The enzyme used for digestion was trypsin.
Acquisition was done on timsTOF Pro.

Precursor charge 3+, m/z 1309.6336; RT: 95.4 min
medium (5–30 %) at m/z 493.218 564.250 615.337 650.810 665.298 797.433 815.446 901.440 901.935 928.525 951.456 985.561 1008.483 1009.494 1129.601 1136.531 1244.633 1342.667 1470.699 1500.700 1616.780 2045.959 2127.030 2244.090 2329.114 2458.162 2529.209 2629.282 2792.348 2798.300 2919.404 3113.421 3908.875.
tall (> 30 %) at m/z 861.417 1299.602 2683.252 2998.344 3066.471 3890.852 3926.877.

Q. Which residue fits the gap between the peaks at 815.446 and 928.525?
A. The residue matching the gap of 113.079 is leucine or isoleucine (L/I), residue mass 113.084.

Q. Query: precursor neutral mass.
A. The neutral mass is 3925.879 Da, from (m/z − 1.00728) × 3.

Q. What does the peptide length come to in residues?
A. Its length is 38 residues.

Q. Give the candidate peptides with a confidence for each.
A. LSLDSVSLLGGSDPPC[+57.0215]SPVGSTPSFAVYQFPVTAC[+57.0215]GTR
ID confidence: very strong, 99%
Also possible: none

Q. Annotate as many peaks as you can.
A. 493.218 y4; 564.250 y5; 615.337 b6; 665.298 y6; 797.433 b8-H2O; 815.446 b8; 861.417 y8; 928.525 b9; 951.456 y17^2; 985.561 b10; 1008.483 y9; 1009.494 y9+i; 1129.601 b12; 1136.531 y10; 1244.633 b13; 1299.602 y11; 1616.780 y14; 2045.959 y19; 2127.030 b22; 2329.114 y22; 2458.162 b25; 2529.209 b26; 2683.252 y25; 2798.300 y26; 2919.404 b29; 3066.471 b30; 3926.877 p

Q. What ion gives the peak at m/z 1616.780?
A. m/z 1616.780 = y14; the last 14 residues (FAVYQFPVTACGTR), charge 1+.

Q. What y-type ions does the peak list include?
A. y4, y5, y6, y8, y9, y10, y11, y14, y17, y19, y22, y25 and y26.